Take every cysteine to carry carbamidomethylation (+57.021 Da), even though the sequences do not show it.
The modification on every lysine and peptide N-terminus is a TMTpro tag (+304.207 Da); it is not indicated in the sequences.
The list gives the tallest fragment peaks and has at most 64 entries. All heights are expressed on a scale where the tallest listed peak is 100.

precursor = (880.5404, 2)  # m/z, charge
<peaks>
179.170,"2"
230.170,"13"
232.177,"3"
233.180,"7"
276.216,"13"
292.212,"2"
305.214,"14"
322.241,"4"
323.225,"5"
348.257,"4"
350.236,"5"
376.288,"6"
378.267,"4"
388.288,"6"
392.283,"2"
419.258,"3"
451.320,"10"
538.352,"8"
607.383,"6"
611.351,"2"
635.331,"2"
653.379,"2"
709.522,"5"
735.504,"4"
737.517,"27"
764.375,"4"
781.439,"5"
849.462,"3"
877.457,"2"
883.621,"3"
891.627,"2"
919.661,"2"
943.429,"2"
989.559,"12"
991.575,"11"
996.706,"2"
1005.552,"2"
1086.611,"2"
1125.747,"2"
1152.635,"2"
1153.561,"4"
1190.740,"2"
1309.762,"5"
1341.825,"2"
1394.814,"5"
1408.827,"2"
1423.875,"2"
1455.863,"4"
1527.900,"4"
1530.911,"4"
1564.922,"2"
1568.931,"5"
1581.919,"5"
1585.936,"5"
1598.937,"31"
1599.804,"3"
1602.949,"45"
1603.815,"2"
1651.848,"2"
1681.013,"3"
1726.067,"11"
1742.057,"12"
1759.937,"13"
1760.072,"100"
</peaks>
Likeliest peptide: NSEELKK
Probability correct: 0.90
Also possible: -
Molecular formula: C59[13C]21H137N13[15N]6O23; Theoretical neutral mass: 1759.0661 Da; Precursor mass error: +0.1 ppm; Backbone bonds with an ion: 5 of 6; Neutral mass: 1759.066 Da; Order not fixed by the main ion series: S2-E3
Fragment ions: y1 = 451.320, y2 = 883.621, y3 = 996.706, y4 = 1125.747, y6 = 1341.825, b1 = 419.258, b3 = 635.331, b4 = 764.375, b5 = 877.457, b6 = 1309.762, a5 = 849.462, p = 1760.072, intact tag = 305.214

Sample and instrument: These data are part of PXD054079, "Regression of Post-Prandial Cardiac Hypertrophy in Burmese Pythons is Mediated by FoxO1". The sample was taken from Python bivittatus. Conditions of this sample: material: heart ventricle tissue; mixed: pooled feeding timepoints (TMT multiplex). Enzymatic digestion was performed using trypsin. Measured on Q Exactive HF-X. Fragments with a clear isotope pattern were recalculated as singly charged ions.